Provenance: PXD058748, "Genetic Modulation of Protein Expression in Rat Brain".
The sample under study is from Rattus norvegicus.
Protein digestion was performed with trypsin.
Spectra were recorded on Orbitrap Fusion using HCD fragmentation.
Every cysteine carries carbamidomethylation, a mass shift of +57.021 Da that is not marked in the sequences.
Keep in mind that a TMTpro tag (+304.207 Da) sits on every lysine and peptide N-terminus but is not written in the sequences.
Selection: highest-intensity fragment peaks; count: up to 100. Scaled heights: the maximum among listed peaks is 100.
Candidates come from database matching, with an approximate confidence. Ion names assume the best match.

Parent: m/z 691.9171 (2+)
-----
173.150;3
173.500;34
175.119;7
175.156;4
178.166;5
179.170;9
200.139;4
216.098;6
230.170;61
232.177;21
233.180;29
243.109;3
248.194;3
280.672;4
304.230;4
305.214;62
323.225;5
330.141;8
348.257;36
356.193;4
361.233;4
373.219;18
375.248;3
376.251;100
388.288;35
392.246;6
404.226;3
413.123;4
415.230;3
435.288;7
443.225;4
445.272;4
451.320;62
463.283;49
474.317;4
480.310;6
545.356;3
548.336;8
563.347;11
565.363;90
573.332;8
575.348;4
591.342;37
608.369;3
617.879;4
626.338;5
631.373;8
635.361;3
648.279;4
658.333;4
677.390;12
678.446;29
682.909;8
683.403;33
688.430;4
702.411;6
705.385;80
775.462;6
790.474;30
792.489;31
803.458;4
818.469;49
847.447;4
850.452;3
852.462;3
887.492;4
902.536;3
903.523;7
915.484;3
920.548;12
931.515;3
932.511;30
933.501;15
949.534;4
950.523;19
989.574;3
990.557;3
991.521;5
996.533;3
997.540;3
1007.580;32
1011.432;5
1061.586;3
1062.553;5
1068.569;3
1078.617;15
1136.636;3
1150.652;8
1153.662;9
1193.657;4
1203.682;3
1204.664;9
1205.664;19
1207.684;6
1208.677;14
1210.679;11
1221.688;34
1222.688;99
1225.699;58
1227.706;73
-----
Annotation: 376.251 b1 | 565.363 y2 | 705.385 b4 | 305.214 whole tag | 451.320 y1 | 818.469 b5 | 463.283 b2 | 591.342 b3 | 348.257 a1 | 683.403 parent-NH3 2+ | 1007.580 y6 | 792.489 y4 | 932.511 b6 | 790.474 a5 | 678.446 y3 | 677.390 a4 | 920.548 y5 | 563.347 a3 | 330.141 internal SQN | 548.336 y2-NH3 | 682.909 parent-H2O 2+ | 573.332 b3-H2O | 435.288 a2 | 903.523 y5-NH3 | 216.098 internal SQ | 775.462 y4-NH3 | 445.272 b2-H2O | 443.225 internal SQNI | 356.193 internal QNI | 915.484 b6-NH3 | 990.557 y6-NH3 | 243.109 internal QN | 989.574 y6-H2O
ID: ASQNINK (secure, 99%)
Mods: only the fixed ones
Elemental formula: C47[13C]14H105N13[15N]4O18
Precursor error: +1.6 ppm
Intensity explained: 53%
Bond coverage: 6 of 6
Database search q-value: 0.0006
Order taken from the database: none